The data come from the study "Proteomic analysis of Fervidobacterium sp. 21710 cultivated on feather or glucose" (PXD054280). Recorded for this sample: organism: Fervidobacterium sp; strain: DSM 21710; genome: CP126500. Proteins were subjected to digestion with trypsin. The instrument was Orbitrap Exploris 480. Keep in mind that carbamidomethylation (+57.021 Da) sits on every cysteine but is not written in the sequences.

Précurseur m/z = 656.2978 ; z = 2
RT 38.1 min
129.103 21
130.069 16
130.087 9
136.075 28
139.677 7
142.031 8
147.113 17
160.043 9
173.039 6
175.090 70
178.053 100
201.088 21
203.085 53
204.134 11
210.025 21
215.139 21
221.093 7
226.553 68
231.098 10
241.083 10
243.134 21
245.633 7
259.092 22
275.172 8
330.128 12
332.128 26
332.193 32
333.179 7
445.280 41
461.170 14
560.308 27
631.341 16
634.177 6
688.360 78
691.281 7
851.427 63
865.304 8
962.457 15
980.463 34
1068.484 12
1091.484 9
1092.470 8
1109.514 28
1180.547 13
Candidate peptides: {"MAEEYGADLGGAK": "99%"}
Modifications: none
Calculated mass: 1310.5813 Da
Precursor mass error: -0.2 ppm
Backbone bonds with an ion: 11 of 12
Observed mass: 1310.581 Da
Peak assignments: 129.10 (y1-H2O) | 130.09 (y1-NH3) | 136.08 (imm Y) | 147.11 (y1) | 175.09 (a2) | 201.09 (AE internal) | 203.09 (b2) | 221.09 (YG internal) | 231.10 (EE-CO internal) | 241.08 (EE-H2O internal) | 259.09 (EE internal) | 275.17 (y3) | 330.13 (AEE internal) | 332.13 (b3) | 332.19 (y4) | 445.28 (y5) | 461.17 (b4) | 560.31 (y6) | 631.34 (y7) | 688.36 (y8) | 851.43 (y9) | 962.46 (y10-H2O) | 980.46 (y10) | 1109.51 (y11) | 1180.55 (y12)